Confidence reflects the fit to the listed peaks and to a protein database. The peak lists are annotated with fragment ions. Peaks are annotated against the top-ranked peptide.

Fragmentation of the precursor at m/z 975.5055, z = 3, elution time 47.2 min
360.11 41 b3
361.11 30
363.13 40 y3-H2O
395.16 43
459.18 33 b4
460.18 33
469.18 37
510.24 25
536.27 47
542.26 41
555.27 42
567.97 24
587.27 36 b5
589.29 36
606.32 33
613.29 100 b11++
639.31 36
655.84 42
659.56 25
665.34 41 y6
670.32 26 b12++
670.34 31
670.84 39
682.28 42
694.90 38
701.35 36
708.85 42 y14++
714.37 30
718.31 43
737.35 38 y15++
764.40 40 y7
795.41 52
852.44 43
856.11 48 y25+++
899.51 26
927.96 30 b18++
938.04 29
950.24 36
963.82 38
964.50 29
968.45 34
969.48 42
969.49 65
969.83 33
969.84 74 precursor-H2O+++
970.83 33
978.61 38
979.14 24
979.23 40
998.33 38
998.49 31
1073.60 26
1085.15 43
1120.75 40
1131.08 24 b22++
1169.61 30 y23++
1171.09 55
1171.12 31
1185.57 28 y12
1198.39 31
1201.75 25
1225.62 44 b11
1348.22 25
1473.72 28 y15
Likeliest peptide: ETEVKPGQWVAILGAC(+57.02)GGLGHVGVQYAK, highly likely
Formula: C131H206N36O38S; Calculated monoisotopic mass: 2923.5014 Da; Error: -2.3 ppm; Share of listed intensity explained: 31%; Bond coverage: 11 of 27; Neutral mass: 2923.495 Da; Stretches of unproven order: E1-E3, P6-A11, A15-C16, L19-H21, G23-K28

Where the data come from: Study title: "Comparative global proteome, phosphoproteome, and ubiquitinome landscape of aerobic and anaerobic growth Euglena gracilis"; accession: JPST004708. The origin of the sample is Euglena gracilis. Conditions of this sample: strain: NIES-48; material: cells; treatment: anaerobic (sealed, dark, no shaking, 2 days); medium: nitrogen-free modified Cramer-Myers medium pH 3.5; extract: K-epsilon-GG ubiquitin remnant peptide enrichment; method: timsTOF HT, 60 min gradient, DDA. Proteolysis was carried out with trypsin. Fragments were measured at unit resolution, so match them within 0.5 m/z.